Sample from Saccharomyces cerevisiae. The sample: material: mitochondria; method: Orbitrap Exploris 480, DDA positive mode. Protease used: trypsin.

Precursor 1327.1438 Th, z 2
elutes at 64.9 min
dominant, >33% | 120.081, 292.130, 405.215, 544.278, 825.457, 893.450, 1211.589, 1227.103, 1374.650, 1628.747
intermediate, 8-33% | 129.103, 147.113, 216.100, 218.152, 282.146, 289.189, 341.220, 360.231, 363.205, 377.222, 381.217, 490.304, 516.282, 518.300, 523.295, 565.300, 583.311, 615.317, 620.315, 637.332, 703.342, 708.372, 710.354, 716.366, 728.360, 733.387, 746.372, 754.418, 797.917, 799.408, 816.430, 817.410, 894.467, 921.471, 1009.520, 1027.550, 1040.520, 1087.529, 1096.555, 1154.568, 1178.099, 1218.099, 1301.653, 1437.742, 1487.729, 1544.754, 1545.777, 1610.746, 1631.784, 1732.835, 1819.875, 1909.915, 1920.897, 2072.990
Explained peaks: 147.113 is y1 | 218.152 is y2 | 289.189 is y3 | 523.295 is y5 | 637.332 is y6 | 708.372 is y7 | 893.450 is y9 | 1040.520 is y10 | 1154.568 is y11 | 1211.589 is y12 | 1374.650 is y13 | 1487.729 is y14 | 1544.754 is y15 | 1631.784 is y16 | 1732.835 is y17 | 1819.875 is y18 | 1920.897 is y19 | 292.130 is b3 | 405.215 is b4 | 518.300 is b5 | 733.387 is b7 | 921.471 is b9 | 129.103 is y1-18 | 615.317 is b6-17 | 716.366 is b7-17 | 816.430 is b8-18 | 817.410 is b8-17 | 377.222 is a4 | 490.304 is a5 | 216.100 is internal NT | 341.220 is internal IIN | 120.081 is F immonium
Peptide matches: {"SGFIINTTSTSGIYGNFGQANYAAAK": "99%"}
Mods: none
Elemental formula: C118H177N31O39
Calculated mass: 2652.2820 Da
Precursor error: -3.4 ppm
Order not shown by the fragments: S1-F3, N6-T7, G18-Q19, Y22-A23